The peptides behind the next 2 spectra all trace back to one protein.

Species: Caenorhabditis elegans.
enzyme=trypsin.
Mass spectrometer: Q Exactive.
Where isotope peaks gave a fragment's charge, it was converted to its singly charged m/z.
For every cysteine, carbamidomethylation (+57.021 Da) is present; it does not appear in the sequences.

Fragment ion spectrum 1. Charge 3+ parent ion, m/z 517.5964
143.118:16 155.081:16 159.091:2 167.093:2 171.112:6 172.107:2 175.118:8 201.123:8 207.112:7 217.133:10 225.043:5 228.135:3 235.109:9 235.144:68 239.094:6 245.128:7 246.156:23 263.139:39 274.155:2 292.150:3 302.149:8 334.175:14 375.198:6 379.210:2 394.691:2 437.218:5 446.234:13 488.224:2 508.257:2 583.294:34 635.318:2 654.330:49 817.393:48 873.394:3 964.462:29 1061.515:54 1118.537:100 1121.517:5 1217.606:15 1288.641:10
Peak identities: 1118.537 y10, 235.144 a2, 1061.515 y9, 654.330 y6, 817.393 y7, 263.139 b2, 583.294 y5, 964.462 y8, 246.156 y2, 155.081 internal GP, 143.118 internal AV-CO, 1217.606 y11, 334.175 b3, 446.234 y4, 1288.641 y12, 235.109 internal YA, 302.149 internal GPF, 175.118 y1, 207.112 internal YA-CO, 245.128 b2-H2O, 375.198 y3, 171.112 internal AV, 292.150 y5++, 228.135 internal AVG
Suggested sequence: VYAVGPFYAHAEAR (99%)

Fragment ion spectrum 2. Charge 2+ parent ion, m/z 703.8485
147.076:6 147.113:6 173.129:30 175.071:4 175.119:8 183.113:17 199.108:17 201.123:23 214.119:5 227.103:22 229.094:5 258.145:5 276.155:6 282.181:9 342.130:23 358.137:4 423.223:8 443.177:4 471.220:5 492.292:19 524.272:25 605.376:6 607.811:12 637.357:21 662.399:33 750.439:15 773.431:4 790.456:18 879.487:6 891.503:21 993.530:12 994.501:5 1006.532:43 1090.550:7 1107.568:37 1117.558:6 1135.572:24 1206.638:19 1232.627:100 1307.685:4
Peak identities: 1232.627 y11, 1006.532 y9, 662.399 y6, 1135.572 y10, 342.130 internal PED, 227.103 internal PE, 891.503 y8, 492.292 y4, 790.456 y7, 199.108 internal PE-CO, 607.811 y11-H2O++, 175.119 y1, 1117.558 y10-H2O, 147.076 a2, 605.376 y5, 443.177 internal PEDT, 175.071 b2, 773.431 y7-NH3
Suggested sequence: SSPEDTQGLGFLR (99%)

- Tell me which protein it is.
  Inositol hexakisphosphate and diphosphoinositol-pentakisphosphate kinase (F46F11.1, P91309).

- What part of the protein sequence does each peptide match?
  VYAVGPFYAHAEAR (224-237), SSPEDTQGLGFLR (548-560).

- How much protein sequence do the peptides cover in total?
  The covered part amounts to 27 of 1323 residues (2%).